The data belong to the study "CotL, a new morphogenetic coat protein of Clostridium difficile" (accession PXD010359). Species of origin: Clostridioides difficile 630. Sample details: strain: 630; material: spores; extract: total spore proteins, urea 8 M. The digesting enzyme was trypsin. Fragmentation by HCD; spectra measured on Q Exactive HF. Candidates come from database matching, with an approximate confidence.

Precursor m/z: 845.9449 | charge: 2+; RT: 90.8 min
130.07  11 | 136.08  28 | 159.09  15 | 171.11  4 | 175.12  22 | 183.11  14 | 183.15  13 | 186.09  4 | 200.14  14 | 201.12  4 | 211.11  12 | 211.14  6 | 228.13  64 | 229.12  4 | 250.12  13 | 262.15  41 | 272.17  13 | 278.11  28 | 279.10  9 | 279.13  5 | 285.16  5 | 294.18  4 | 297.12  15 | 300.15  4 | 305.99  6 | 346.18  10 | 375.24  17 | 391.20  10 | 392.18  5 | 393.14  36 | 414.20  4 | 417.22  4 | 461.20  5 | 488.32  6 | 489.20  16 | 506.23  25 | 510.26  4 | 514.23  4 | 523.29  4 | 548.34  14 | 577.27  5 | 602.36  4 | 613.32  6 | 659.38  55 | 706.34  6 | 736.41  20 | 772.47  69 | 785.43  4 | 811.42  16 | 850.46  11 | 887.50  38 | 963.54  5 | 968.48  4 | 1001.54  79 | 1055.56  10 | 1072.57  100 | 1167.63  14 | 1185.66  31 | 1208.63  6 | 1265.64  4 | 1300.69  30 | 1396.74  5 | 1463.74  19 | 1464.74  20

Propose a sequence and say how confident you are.
INYDLANDLGNLISR
Assignment confidence: high

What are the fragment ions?
175.12,y1
262.15,y2
375.24,y3
488.32,y4
602.36,y5
659.38,y6
772.47,y7
887.50,y8
1001.54,y9
1072.57,y10
1185.66,y11
1300.69,y12
1463.74,y13
228.13,b2
391.20,b3
506.23,b4
1055.56,y10-NH3
1167.63,y11-H2O
211.11,b2-NH3
489.20,b4-NH3
200.14,a2
171.11,int. LG
183.11,int. IS-H2O
186.09,int. AN
201.12,int. IS
229.12,int. DL
250.12,int. NY-CO
278.11,int. NY
279.10,int. YD
285.16,int. LGN
300.15,int. DLA
392.18,int. YDL
393.14,int. NYD
414.20,int. DLAN
136.08,imm(Y)
1464.74,y13 M+1

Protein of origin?
Methionine--tRNA ligase (metG, Q181D9), residues 346 to 360.

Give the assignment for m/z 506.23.
m/z 506.23 is b4: the first 4 residues (INYD), charge 1+.

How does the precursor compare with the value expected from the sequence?
The calculated m/z equals 845.9416; accordingly, the error equals +3.9 ppm.

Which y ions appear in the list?
y1, y2, y3, y4, y5, y6, y7, y8, y9, y10, y11, y12 and y13.